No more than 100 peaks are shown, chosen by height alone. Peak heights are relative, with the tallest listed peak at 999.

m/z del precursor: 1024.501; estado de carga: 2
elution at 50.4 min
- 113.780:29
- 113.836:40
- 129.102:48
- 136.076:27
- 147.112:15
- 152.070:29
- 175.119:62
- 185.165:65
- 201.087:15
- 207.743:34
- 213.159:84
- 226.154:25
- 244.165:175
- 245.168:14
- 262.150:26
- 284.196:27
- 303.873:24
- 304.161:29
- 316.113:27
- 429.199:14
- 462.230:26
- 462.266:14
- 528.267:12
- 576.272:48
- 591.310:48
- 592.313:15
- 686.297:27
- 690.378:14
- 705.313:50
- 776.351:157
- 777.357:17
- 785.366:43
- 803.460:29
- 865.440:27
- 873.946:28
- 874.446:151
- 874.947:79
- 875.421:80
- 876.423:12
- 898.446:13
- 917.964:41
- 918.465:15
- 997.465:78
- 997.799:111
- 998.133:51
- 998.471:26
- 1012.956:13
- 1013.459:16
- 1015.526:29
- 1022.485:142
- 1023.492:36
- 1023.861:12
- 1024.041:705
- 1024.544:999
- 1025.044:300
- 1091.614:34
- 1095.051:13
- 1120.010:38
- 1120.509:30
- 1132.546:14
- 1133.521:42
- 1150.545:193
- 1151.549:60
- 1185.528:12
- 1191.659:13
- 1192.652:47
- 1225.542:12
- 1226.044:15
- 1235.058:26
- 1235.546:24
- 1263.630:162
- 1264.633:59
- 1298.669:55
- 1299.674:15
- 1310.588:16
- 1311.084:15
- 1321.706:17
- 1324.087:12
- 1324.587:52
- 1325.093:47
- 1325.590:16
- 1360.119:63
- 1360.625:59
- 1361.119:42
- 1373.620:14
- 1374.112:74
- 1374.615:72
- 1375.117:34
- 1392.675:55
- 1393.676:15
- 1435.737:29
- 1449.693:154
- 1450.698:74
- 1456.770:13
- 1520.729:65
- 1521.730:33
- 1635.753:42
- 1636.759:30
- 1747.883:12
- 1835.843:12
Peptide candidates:
- VLAEDAGEIQFVAENAESR (almost certain, 99%)
Modified residues: none | Calculated mass: 2046.9858 Da | Matched intensity: 32% | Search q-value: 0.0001 | Protein: Obscurin (OBSCN, Q5VST9) | Taxon: Homo sapiens
Ion assignments:
- 175.119: y1
- 262.150: y2
- 462.230: y4
- 576.272: y5
- 705.313: y6
- 776.351: y7
- 875.421: y8
- 1022.485: y9
- 1150.545: y10
- 1263.630: y11
- 1392.675: y12
- 1449.693: y13
- 1520.729: y14
- 1635.753: y15
- 1835.843: y17
- 213.159: b2
- 284.196: b3
- 528.267: b5
- 785.366: b8
- 898.446: b9
- 1132.546: y10-18
- 1133.521: y10-17
- 185.165: a2
- 201.087: internal-AE
- 316.113: internal-AED
- 429.199: internal-LAED
- 777.357: y7 isotope
- 876.423: y8 isotope
- 1023.492: y9 isotope
- 1151.549: y10 isotope
- 1264.633: y11 isotope
- 1393.676: y12 isotope
- 1450.698: y13 isotope
- 1521.730: y14 isotope
- 1636.759: y15 isotope

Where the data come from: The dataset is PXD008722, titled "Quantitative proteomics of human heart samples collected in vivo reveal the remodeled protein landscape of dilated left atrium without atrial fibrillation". Sample organism: Homo sapiens. Recorded for this sample: material: right atrium biopsy; clinical group: mitral valve regurgitation; fraction: 8. Protein cleavage by trypsin. Instrument used: Q Exactive. Fragmentation used: HCD.